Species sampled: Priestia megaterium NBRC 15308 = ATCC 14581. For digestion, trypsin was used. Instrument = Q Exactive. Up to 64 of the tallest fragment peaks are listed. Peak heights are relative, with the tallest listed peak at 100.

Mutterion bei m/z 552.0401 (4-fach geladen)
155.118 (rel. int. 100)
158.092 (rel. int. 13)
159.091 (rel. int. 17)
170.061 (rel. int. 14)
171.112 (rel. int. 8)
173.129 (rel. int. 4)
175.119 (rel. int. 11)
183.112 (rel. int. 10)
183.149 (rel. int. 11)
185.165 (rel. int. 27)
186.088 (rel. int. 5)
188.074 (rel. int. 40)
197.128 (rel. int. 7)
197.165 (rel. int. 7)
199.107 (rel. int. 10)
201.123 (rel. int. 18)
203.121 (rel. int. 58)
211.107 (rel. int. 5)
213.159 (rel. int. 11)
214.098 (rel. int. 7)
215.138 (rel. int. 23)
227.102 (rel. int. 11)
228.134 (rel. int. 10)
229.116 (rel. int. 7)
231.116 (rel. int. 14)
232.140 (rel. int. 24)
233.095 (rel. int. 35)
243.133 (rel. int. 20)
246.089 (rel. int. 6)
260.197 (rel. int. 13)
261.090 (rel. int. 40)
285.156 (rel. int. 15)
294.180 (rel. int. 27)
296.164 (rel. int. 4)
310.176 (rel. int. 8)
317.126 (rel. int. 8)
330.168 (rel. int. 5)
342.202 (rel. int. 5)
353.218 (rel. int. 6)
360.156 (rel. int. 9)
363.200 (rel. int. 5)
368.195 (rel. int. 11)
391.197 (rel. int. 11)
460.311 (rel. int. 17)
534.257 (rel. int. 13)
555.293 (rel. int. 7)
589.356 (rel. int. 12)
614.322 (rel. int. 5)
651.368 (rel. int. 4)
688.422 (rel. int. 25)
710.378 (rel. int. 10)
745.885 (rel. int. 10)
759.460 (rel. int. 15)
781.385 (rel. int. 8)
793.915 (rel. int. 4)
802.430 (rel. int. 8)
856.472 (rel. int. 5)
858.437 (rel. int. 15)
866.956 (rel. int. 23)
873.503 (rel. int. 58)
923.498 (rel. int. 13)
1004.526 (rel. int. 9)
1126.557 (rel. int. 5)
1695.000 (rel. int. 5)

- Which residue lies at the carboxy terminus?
  Lysine (K)

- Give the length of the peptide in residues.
  18 residues in total.

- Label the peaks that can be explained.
  y2 +FK 294.180; y4 +FN 555.293; y6 +PE 781.385; y6++ 391.197; y11++ 710.378; y12++ +A 745.885; y13++ +L 802.430; y14++ +E 866.956; y15++ +I 923.498; b2 +ME 261.090; b3 +V 360.156; y13-NH3++ 793.915; y14-NH3++ 858.437; a2 233.095; internal EVI 342.202

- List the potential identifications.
  MEVIELAQERPKPEFNFK [0.99]
Likely also present: VMNAVESLLK (2+, m/z 552.31): b2 231.116; y2 260.197; y4 460.311; y5 589.356; y6 688.422; y7 759.460; y8 873.503